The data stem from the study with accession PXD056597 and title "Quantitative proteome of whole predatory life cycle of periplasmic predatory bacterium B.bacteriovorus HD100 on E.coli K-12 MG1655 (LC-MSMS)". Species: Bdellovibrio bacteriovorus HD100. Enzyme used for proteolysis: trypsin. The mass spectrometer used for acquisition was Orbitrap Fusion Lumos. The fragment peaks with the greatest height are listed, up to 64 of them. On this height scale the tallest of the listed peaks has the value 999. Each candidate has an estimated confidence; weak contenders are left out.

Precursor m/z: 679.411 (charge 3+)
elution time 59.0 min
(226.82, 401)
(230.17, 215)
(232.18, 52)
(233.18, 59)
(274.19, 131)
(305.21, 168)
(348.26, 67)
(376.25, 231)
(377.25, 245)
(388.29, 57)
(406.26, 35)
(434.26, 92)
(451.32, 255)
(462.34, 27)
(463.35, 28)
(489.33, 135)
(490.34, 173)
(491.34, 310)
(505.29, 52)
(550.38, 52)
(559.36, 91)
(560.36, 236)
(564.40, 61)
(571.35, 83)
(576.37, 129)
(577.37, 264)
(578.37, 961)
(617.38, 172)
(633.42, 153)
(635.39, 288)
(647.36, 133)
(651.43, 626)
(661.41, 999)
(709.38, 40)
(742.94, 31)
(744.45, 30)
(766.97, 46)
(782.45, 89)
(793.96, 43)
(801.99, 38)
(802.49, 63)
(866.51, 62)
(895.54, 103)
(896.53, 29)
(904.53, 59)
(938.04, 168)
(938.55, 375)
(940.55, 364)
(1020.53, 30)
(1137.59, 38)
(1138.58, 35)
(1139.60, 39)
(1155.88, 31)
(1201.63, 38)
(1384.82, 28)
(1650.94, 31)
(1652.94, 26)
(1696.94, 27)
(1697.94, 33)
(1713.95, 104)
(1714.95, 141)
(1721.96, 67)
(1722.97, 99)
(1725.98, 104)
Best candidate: (tmtpro)-EAGFK(tmtpro)IETTK(tmtpro)
Conf.: 0.90
PTMs: a TMTpro tag on the N-terminus, a TMTpro tag on K5 and a TMTpro tag on K10
Monoisotopic mass: 2035.2135 Da
Share of listed intensity explained: 11%
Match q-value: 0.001
Protein's organism: Bdellovibrio bacteriovorus
Measured neutral mass: 2035.211 Da
Order taken from the database: G3-F4, E7-T8
Assignments:
(226.82, 401) (?)
(230.17, 215) (?)
(232.18, 52) (?)
(233.18, 59) (?)
(274.19, 131) (?)
(305.21, 168) (intact tag)
(348.26, 67) (?)
(376.25, 231) (?)
(377.25, 245) (?)
(388.29, 57) (?)
(406.26, 35) (a1)
(434.26, 92) (b1)
(451.32, 255) (y1)
(462.34, 27) (?)
(463.35, 28) (?)
(489.33, 135) (?)
(490.34, 173) (?)
(491.34, 310) (?)
(505.29, 52) (b2)
(550.38, 52) (?)
(559.36, 91) (?)
(560.36, 236) (?)
(564.40, 61) (?)
(571.35, 83) (b5^2)
(576.37, 129) (?)
(577.37, 264) (?)
(578.37, 961) (?)
(617.38, 172) (?)
(633.42, 153) (?)
(635.39, 288) (?)
(647.36, 133) (?)
(651.43, 626) (?)
(661.41, 999) (?)
(709.38, 40) (b4)
(742.94, 31) (b8^2)
(744.45, 30) (?)
(766.97, 46) (?)
(782.45, 89) (y4)
(793.96, 43) (?)
(801.99, 38) (y9^2)
(802.49, 63) (y9^2+i)
(866.51, 62) (?)
(895.54, 103) (y5)
(896.53, 29) (?)
(904.53, 59) (?)
(938.04, 168) (?)
(938.55, 375) (?)
(940.55, 364) (?)
(1020.53, 30) (?)
(1137.59, 38) (?)
(1138.58, 35) (?)
(1139.60, 39) (?)
(1155.88, 31) (?)
(1201.63, 38) (?)
(1384.82, 28) (?)
(1650.94, 31) (?)
(1652.94, 26) (?)
(1696.94, 27) (?)
(1697.94, 33) (?)
(1713.95, 104) (?)
(1714.95, 141) (?)
(1721.96, 67) (?)
(1722.97, 99) (?)
(1725.98, 104) (?)